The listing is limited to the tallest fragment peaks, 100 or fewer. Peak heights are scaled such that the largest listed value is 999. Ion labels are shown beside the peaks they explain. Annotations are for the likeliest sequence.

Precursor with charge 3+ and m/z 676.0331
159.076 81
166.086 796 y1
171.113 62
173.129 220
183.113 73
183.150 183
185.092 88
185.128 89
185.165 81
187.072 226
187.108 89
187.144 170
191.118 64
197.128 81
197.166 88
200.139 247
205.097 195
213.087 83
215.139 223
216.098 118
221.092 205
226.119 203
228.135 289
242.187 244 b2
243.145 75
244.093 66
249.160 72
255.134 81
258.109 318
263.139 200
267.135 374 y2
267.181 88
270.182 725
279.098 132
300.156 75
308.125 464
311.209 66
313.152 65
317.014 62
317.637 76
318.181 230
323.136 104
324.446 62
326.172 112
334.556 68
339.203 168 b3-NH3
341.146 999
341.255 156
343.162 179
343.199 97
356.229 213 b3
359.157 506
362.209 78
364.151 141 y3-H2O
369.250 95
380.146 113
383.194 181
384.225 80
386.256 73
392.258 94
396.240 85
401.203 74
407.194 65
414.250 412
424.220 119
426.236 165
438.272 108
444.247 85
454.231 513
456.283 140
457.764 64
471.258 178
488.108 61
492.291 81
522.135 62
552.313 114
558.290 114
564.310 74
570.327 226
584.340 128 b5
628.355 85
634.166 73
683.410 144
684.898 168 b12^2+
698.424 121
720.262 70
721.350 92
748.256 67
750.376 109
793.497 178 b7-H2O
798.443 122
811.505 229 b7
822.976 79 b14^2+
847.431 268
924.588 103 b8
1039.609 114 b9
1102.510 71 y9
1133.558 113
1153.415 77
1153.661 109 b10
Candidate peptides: {"IKNLDKVIDNKSIYDTF": "99%"}
Modified residues: none | Theoretical neutral mass: 2025.0783 Da | Bonds covered: 11 of 16 | Precursor neutral mass: 2025.077 Da

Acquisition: The sample was sourced from Caenorhabditis elegans. Sample conditions: strain: syp-4::ha(ie29); gfp::cosa-1(meIs8); genotype: HA-tagged SYP-4, GFP-tagged COSA-1; material: meiotic nuclei from germline; time: young adult (48 hours after L1); medium: peptone-enriched nematode growth medium with E. coli OP50; treatment: bait: anti-HA antibody (SYP-4::HA); extract: anti-HA immunoprecipitation, in-gel digestion. Cleavage enzyme: chymotrypsin.